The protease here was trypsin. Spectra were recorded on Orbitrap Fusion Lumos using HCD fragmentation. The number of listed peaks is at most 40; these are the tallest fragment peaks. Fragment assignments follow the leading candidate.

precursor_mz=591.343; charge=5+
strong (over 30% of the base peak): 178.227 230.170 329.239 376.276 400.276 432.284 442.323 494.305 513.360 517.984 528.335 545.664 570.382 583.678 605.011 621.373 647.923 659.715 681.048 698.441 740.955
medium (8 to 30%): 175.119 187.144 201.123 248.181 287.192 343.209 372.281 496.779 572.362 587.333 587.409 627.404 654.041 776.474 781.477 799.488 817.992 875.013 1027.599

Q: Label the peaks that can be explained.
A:
mz,ion
376.276,y1 +K[TMT6plex]
647.923,y7++
432.284,y7+++
740.955,y9++ +GE
494.305,y9+++
776.474,y10++ +A
517.984,y10+++
605.011,y12+++ +NM[Oxidation]
681.048,y14+++ +DI
329.239,b1 +[TMT6plex]-V
442.323,b2 +L
513.360,b3 +A
570.382,b4 +G
698.441,b5 +Q
799.488,b6 +T
1027.599,b8 +LD
781.477,b6-H2O
230.170,tag ion

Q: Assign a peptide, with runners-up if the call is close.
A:
1) [TMT6plex]-VLAGQTLDINM[Oxidation]AGEPK[TMT6plex]PNRPK[TMT6plex]	99%

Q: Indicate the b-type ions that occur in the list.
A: b1, b2, b3, b4, b5, b6 and b8.

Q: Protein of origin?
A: RNA-binding protein Raly (Raly, Q64012), residues 79 to 99.

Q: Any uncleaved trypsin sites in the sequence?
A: There are none.